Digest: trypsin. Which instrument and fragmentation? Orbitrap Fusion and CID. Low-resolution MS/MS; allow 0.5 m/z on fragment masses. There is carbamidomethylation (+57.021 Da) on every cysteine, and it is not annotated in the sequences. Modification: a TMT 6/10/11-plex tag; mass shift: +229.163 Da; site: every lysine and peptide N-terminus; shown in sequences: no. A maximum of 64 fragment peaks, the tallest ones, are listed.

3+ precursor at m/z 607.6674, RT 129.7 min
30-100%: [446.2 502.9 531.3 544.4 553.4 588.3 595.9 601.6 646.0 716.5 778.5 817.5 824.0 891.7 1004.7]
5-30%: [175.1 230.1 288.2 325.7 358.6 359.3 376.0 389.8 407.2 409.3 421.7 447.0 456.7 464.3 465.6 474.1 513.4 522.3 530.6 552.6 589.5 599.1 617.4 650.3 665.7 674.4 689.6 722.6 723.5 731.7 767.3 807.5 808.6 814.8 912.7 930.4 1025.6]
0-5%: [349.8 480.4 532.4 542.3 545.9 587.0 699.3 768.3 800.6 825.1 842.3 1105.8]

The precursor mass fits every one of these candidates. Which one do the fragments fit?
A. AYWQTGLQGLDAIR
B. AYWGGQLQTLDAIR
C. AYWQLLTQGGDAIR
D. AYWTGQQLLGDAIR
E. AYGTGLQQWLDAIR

Answer: C
For the b and y ions, the match counts are 9 for A, 8 for B, 19 for C, 8 for D and 6 for E.

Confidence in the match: firm, 99%
Identified fragments: y1 at 175.1, y2 at 288.2, y3 at 359.3, y4 at 474.1, y5 at 531.3, y6 at 588.3, y7 at 716.5, y8 at 817.5, y8++ at 409.3, y9 at 930.4, y9++ at 465.6, y10++ at 522.3, b2 at 464.3, b3 at 650.3, b4 at 778.5, b5 at 891.7, b6 at 1004.7, b7 at 1105.8, b7++ at 553.4, b8++ at 617.4, b9++ at 646.0, b10++ at 674.4, b12++ at 767.3, b13++ at 824.0, y7-H2O++ at 349.8, y8-NH3 at 800.6, b7-H2O++ at 544.4, b10-H2O++ at 665.7, y5-H2O or y10-H2O++ at 513.4, y5 M+1 at 532.4, y6 M+1 at 589.5